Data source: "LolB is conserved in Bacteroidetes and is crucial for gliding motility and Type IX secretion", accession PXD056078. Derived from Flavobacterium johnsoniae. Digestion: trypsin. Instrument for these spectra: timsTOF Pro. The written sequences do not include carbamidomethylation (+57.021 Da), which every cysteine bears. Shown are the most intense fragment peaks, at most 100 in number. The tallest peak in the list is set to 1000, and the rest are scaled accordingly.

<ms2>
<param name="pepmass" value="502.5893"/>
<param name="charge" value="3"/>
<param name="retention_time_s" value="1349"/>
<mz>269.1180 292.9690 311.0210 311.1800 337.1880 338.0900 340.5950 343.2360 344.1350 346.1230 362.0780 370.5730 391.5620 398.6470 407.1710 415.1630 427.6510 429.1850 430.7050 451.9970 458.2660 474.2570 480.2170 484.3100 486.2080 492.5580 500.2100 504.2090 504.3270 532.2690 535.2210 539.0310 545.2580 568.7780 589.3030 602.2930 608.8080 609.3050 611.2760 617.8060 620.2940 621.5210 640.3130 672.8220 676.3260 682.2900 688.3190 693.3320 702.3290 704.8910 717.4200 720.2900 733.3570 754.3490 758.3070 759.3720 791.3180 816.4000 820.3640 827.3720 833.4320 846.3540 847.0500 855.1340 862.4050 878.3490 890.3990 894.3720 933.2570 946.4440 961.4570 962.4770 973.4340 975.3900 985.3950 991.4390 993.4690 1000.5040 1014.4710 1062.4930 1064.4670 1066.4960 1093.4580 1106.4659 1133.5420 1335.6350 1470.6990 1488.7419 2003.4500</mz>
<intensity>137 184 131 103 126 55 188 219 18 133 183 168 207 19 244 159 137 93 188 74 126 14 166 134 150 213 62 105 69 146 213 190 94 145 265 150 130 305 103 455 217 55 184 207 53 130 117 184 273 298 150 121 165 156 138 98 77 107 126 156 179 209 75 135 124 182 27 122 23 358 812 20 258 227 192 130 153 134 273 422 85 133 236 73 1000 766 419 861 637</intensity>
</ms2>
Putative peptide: GITTATEDKMDVPK (99%)
Mods: none | Elemental formula: C63H108N16O24S | Theoretical neutral mass: 1504.7443 Da | Error: +1.2 ppm | Share of listed intensity explained: 26% | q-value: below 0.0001 | Protein: Acetyl-coenzyme A carboxylase carboxyl transferase subunit beta (accD, A5FJY2) | Location: 10-23 | Protein's organism: Flavobacterium johnsoniae | Order taken from the database: G1-I2, E7-K9, V12-K14
Fragment assignments:
m/z 343.2360: y3
m/z 458.2660: y4
m/z 589.3030: y5
m/z 961.4570: y8
m/z 1062.4930: y9
m/z 1133.5420: y10
m/z 617.8060: y11++
m/z 1335.6350: y12
m/z 608.8080: y11-H2O++
m/z 346.1230: internal-TED
m/z 504.2090: internal-EDKM